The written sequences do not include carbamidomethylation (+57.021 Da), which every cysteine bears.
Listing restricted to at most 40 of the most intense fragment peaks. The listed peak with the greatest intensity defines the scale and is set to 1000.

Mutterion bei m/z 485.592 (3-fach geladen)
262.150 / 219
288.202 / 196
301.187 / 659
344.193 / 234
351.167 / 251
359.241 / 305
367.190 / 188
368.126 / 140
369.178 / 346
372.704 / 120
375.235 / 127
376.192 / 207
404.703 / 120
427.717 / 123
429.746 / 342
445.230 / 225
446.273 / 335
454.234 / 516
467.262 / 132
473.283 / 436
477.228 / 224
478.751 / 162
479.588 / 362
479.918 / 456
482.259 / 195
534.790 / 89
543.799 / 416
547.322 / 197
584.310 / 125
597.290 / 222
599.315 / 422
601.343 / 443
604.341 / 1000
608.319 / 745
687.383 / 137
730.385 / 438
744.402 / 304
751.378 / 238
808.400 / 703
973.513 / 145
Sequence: [-17.0265]-QKEIDKEQNALR
Probability correct: 0.99
Mods: cyclisation to pyroglutamate on the N-terminus
Elemental formula: C61H103N19O22
Calculated monoisotopic mass: 1453.7525 Da
Explained intensity: 48%
Bonds covered: 9 of 11
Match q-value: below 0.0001
Source protein: Outer membrane protein, OmpH family (MXAN_4727, Q1D384)
Taxon: Myxococcus xanthus
Measured neutral mass: 1453.754 Da
Labelled peaks:
288.202 → y2
351.167 → b3-H2O
359.241 → y3
369.178 → b3
427.717 → b7 2+
429.746 → y7 2+
473.283 → y4
479.588 → precursor-H2O 3+
479.918 → precursor-NH3 3+
482.259 → b4
534.790 → y9-H2O 2+
543.799 → y9 2+
597.290 → b5
599.315 → y10-H2O 2+
601.343 → y5
608.319 → y10 2+
730.385 → y6
973.513 → y8
Further peaks fit a co-eluting peptide: YGM[+15.9949]GTAISR [z=2] - y2 262.150, b3 368.126, y3 375.235, y4 446.273, y5 547.322, y6 604.341, y7 751.378, y8 808.400

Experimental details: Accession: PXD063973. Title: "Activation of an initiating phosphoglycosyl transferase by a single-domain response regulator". Sampled organism(s): Myxococcus xanthus DK 1622. The study asks how the phosphorylated single-domain response regulator EpsW activates exopolysaccharide biosynthesis in Myxococcus xanthus. It compares whole-cell proteomes of an epsW deletion mutant and wild type, and uses MiniTurbo proximity labelling (mTurbo-EpsW versus an sfGFP-mTurbo control) in wild type, difE and difD difG mutant backgrounds to find EpsW interaction partners. Peptides were generated by digestion with trypsin. Which instrument and fragmentation? Orbitrap Exploris 480 and HCD.